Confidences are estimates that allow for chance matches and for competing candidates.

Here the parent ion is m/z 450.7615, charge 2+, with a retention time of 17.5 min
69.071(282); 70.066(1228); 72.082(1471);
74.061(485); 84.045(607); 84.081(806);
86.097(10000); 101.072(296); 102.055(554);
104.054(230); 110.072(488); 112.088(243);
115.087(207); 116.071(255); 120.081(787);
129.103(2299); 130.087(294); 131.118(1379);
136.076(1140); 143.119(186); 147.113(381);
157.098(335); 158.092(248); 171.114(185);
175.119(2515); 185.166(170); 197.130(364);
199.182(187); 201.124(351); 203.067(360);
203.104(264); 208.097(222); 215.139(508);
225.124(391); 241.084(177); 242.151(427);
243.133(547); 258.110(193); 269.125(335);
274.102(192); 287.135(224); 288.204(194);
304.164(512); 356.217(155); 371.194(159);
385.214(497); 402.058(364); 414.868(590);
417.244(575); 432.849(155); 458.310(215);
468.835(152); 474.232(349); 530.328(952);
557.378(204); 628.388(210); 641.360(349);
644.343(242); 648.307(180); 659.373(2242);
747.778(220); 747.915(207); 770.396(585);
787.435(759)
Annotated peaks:
175.119: y1
304.164: y2
417.244: y3
530.328: y4
659.373: y5
787.435: y6
242.151: b2
371.194: b3
158.092: y1-17
287.135: y2-17
641.360: y5-18
770.396: y6-17
385.214: y6-18^2+
225.124: b2-17
215.139: internal EI-28
243.133: internal EI
258.110: internal QE
356.217: internal EII
84.045: E-18 immonium
86.097: L/I immonium
101.072: Q immonium
102.055: E immonium
112.088: R-17 immonium
Peptide: IQEIIER, almost certain
Precursor mass error: +0.9 ppm | Matched intensity: 56% | Cleavages seen: 6 of 6 | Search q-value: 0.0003 | Protein match: Coatomer subunit delta (RET2, P43621) | Protein positions: 145-151 | Organism: Saccharomyces cerevisiae | Precursor neutral mass: 899.508 Da | Order taken from the database: none

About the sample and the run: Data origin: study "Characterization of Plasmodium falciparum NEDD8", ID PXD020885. The sample comes from Saccharomyces cerevisiae. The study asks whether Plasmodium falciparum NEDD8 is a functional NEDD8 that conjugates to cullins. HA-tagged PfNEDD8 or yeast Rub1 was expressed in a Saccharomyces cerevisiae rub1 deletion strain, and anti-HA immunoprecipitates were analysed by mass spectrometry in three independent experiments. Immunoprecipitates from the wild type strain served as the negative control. Experimental condition: strain: BY4741; material: anti-HA immunoprecipitate of cell lysate; genotype: rub1 deletion expressing HA-tagged P. falciparum NEDD8; treatment: anti-HA immunoprecipitation; medium: YPD; extract: in-gel tryptic digest. The digesting enzyme was trypsin. Run on Q Exactive HF, fragmented with HCD.